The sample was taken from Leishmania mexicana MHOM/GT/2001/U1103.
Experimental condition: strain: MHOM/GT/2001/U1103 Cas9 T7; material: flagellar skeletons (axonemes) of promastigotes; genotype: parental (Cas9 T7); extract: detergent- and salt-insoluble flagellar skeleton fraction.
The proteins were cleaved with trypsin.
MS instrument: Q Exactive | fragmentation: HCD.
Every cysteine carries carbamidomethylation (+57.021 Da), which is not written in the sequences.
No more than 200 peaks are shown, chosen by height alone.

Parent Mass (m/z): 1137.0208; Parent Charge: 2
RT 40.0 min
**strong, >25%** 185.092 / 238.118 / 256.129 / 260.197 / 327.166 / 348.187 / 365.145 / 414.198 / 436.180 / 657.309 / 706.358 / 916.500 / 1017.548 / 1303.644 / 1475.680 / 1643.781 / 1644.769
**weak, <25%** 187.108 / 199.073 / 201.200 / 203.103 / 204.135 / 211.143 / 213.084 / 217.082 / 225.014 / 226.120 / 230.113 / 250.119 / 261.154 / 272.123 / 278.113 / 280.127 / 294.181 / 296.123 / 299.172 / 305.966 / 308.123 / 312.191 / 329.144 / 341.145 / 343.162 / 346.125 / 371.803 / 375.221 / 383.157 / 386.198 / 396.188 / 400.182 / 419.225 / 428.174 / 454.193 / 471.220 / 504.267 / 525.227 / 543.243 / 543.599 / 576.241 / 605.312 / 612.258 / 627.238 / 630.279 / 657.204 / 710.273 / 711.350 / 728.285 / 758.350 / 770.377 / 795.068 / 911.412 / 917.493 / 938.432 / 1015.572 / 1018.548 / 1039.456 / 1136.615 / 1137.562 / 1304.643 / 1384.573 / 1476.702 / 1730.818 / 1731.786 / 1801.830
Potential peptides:
1. ESPSAASPAGDGGGDTPLTTEDLK: confident, 99%
Chemical formula: C93H149N25O41
Calculated mass: 2272.0343 Da
Error: -3.2 ppm
Explained intensity: 62%
Bonds covered: 13 of 23
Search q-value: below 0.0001
Neutral mass: 2272.027 Da
Order taken from the database: E1-S2, P3-A5, P8-A9, G10-D11, G12-D15, P17-L18, L23-K24
Peak identities: int SP at 185.092; b2-H2O at 199.073; int TT at 203.103; int PL at 211.143; b2 at 217.082; int PAG at 226.120; int SAA at 230.113; int PSA-H2O at 238.118; int PSA at 256.129; y2 at 260.197; int SPS at 272.123; int TPL-H2O at 294.181; b3-H2O at 296.123; int TPL at 312.191; int PSAA at 327.166; int PAGD at 341.145; int SPSA at 343.162; int TED at 346.125; y3 at 375.221; b4-H2O at 383.157; int PSAAS at 414.198; b5-H2O at 454.193; y4 at 504.267; b6-H2O at 525.227; b6 at 543.243; y5 at 605.312; b7-H2O at 612.258; b7 at 630.279; int PLTTED at 657.309; y6 at 706.358; y8 at 916.500; y9 at 1017.548; y9 M+1 at 1018.548; y13 at 1303.644; y13 M+1 at 1304.643; y15 at 1475.680; y17 at 1643.781; y18 at 1730.818; y19 at 1801.830